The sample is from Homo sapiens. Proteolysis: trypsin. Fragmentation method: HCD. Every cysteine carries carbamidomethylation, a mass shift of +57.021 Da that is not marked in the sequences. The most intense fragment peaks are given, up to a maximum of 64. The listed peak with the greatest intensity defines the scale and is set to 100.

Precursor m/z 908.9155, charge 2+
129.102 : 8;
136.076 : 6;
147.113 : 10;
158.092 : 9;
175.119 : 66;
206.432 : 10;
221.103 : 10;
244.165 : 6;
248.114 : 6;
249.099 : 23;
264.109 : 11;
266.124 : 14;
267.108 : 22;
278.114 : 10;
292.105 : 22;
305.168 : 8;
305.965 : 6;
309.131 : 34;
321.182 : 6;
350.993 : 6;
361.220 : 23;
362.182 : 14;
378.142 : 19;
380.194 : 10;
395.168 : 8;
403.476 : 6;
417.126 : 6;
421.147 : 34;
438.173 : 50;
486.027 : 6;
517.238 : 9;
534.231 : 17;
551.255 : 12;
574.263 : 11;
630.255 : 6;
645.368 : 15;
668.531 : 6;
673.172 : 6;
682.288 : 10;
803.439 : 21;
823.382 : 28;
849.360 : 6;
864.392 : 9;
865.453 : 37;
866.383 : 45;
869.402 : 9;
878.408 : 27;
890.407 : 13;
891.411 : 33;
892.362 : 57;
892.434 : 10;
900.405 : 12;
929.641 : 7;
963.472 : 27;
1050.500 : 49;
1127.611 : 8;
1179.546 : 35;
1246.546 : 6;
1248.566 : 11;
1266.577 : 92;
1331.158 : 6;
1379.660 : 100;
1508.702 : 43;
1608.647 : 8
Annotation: 175.119 y1 +R | 645.368 y6 | 803.439 y8 +SA | 963.472 y9 +C | 1050.500 y10 +S | 1179.546 y11 +E | 1266.577 y12 +S | 1379.660 y13 +L | 1508.702 y14 +E | 823.382 y15²⁺ +H | 309.131 b2 +(carb)-QH | 438.173 b3 +E | 551.255 b4 +L | 630.255 b11²⁺ | 158.092 y1-NH3 | 517.238 y10-NH3²⁺ | 1248.566 y12-H2O | 292.105 b2-NH3 | 421.147 b3-NH3 | 534.231 b4-NH3 | 900.405 prec-NH3²⁺ | 249.099 internal HE-H2O | 267.108 internal HE | 362.182 internal HEL-H2O | 380.194 internal HEL
Hits:
  (carb)-QHELSESCSASALQAR, 0.99
PTMs: carbamylation on the N-terminus | Theoretical neutral mass: 1815.8170 Da | Intensity explained: 60% | Source protein: Vacuolar protein sorting-associated protein 37A (VPS37A, Q8NEZ2) | Organism: Homo sapiens